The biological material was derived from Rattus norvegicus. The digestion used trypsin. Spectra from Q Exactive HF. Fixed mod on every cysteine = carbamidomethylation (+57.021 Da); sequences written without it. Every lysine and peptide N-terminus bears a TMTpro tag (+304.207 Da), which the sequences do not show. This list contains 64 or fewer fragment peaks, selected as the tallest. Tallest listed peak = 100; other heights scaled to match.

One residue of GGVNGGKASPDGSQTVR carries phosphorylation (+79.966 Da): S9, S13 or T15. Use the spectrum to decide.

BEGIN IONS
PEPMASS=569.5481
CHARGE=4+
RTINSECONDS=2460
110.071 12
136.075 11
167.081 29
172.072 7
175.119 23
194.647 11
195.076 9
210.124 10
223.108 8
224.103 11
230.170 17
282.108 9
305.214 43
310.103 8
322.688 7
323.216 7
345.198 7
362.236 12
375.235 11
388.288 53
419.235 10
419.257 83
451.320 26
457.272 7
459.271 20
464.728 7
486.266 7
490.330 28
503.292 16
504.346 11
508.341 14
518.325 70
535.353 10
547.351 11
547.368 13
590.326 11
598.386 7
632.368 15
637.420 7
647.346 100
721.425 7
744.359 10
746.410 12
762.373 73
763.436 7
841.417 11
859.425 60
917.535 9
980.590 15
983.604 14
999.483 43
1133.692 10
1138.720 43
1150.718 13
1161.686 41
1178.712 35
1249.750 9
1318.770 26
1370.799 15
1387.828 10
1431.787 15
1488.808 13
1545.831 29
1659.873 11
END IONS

Supporting ion data: y6 at 647.346, y7 at 762.373 and y8 at 859.425. Fit: S9, not S13. ion(s): y6 at 647.346, y7 at 762.373 and y8 at 859.425 | fits: S9 | does not fit: T15. The peptide is GGVNGGKAS(+79.97)PDGSQTVR, with the modification on S9.

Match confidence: high, 99%
Peak assignments:
- NG internal, 172.072
- y1, 175.119
- intact tag, 305.214
- b1, 362.236
- y3, 375.235
- b2, 419.257
- y9-H3PO4++, 464.728
- y4-NH3, 486.266
- a3, 490.330
- y4, 503.292
- KA internal, 504.346
- b3, 518.325
- GGK internal, 547.351
- y5, 590.326
- b4, 632.368
- y6, 647.346
- y7-H2O, 744.359
- b6, 746.410
- y7, 762.373
- y8-H2O, 841.417
- y8, 859.425
- y10-H3PO4, 999.483
- a7, 1150.718
- b7-NH3, 1161.686
- b7, 1178.712
- b8, 1249.750
- b9-H3PO4, 1318.770
- y11-H3PO4, 1431.787
- y12-H3PO4, 1488.808
- y13-H3PO4, 1545.831
- y14-H3PO4, 1659.873